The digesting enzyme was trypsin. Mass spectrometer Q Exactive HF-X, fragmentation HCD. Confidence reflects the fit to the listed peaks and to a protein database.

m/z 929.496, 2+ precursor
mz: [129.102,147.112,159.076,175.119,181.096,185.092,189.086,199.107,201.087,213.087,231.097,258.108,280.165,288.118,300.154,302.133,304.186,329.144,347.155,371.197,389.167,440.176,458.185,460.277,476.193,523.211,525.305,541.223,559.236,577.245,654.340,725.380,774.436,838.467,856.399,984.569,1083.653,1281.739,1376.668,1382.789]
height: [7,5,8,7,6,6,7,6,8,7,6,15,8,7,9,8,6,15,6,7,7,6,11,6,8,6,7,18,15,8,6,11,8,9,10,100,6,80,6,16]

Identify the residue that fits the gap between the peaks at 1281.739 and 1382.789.
gap=101.050; residue=threonine (T); residue mass=101.048

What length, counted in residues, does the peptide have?
A total of 19 residues.

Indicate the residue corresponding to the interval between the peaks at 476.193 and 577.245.
Observed difference: 101.052. Matching residue: threonine (T). Residue mass: 101.048.

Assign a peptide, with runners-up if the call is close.
TSSAETPTVPLGSAVEAIK
ID confidence: 99%

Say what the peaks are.
147.112 = y_1; 460.277 = y_4; 774.436 = y_8; 984.569 = y_10; 1281.739 = y_13; 1382.789 = y_14; 189.086 = b_2; 347.155 = b_4; 476.193 = b_5; 577.245 = b_6; 129.102 = y_1-H2O; 258.108 = b_3-H2O; 329.144 = b_4-H2O; 458.185 = b_5-H2O; 559.236 = b_6-H2O; 856.399 = b_9-H2O; 159.076 = int SA; 181.096 = int TP-H2O; 199.107 = int TP; 201.087 = int AE; 213.087 = int ET-H2O; 231.097 = int ET; 288.118 = int SAE; 300.154 = int TPT; 302.133 = int AET; 389.167 = int SAET; 525.305 = int PLGSAV

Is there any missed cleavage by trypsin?
The peptide contains none.

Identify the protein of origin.
MICOS complex subunit MIC60 (IMMT, U3CNY6, Callithrix jacchus), residues 582 to 600.

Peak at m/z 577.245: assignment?
The ion b_6 gives the peak at m/z 577.245; it corresponds to the first 6 residues (TSSAET), charge 1+.